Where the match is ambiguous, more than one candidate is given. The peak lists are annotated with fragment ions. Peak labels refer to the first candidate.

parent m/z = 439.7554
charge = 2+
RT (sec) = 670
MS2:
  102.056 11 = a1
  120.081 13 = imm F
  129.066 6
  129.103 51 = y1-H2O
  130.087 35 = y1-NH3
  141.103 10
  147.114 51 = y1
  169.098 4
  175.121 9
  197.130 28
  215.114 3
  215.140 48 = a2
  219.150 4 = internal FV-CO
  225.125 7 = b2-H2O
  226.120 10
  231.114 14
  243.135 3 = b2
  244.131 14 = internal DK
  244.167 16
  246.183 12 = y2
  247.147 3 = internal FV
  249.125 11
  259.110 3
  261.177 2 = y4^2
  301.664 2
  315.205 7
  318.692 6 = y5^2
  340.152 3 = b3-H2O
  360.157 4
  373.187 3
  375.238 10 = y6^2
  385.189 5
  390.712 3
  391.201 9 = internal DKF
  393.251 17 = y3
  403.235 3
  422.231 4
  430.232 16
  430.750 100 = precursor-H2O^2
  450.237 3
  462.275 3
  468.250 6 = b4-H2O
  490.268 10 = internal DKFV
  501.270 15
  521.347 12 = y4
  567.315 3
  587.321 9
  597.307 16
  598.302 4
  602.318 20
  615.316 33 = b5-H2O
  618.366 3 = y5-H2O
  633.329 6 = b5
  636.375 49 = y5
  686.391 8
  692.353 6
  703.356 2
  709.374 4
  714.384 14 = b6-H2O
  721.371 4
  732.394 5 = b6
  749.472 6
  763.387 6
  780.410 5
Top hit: EIDKFVK
P(correct): 0.99
Modifications: none | Chemical formula: C41H67N9O12 | Calculated monoisotopic mass: 877.4909 Da | Mass error: +6.1 ppm | Share of listed intensity explained: 66% | Order not shown by the fragments: none
Probably co-isolated: EFTADAPK, charge 2, m/z 439.72; its peaks: y2 at 244.17 | y3 at 315.21 | y4 at 430.23 | y5 at 501.27 | y6 at 602.32

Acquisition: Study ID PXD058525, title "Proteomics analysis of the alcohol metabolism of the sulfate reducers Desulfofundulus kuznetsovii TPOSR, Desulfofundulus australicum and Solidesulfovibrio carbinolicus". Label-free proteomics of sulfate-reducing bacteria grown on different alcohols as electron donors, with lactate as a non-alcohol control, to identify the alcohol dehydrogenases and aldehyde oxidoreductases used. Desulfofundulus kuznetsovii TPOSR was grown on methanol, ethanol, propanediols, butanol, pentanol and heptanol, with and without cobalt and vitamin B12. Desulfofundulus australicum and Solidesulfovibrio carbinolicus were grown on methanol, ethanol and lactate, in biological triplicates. Recorded for this sample: material: cells; genotype: wild type; treatment: electron donor: ethanol; dose: 20 mM; medium: sulfate basal medium with cobalt and vitamin B12; time: mid-exponential phase. Proteolysis: trypsin. Tandem mass spectra were obtained on Orbitrap Exploris 480 by means of HCD fragmentation.